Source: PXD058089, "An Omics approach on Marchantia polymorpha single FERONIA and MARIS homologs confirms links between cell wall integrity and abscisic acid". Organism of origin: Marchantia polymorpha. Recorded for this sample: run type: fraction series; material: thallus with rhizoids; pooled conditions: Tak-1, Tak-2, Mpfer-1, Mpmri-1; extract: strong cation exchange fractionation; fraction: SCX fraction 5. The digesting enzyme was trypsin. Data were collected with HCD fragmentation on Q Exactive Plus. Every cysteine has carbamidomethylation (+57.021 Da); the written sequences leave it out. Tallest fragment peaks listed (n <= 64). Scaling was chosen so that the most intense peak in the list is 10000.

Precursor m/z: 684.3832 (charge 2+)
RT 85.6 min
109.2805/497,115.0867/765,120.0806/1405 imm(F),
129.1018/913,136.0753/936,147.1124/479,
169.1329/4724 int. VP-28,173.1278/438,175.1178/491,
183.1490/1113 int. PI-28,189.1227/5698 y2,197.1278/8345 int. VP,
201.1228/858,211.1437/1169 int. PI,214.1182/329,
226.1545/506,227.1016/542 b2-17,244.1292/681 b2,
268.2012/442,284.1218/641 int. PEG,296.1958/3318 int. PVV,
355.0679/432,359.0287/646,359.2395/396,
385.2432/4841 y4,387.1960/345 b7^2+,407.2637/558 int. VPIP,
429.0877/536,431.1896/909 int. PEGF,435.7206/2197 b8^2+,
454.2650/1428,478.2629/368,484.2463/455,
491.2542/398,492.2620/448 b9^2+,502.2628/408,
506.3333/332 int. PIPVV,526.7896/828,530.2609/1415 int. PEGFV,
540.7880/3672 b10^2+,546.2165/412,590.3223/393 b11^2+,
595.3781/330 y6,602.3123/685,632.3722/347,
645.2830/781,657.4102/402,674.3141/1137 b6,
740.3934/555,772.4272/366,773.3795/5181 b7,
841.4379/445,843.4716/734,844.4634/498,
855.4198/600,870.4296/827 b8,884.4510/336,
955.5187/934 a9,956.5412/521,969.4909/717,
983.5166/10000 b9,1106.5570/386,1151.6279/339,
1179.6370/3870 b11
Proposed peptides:
#1 KDPEGFVPIPVVA | 0.99
Theoretical neutral mass: 1366.7497 Da; Mass error: +1.6 ppm; Intensity explained: 76%; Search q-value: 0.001; Precursor neutral mass: 1366.752 Da; Peptide ends: one end was not made by the enzyme; Residues whose order the peaks leave open: K1-D2, P3-F6, V12-A13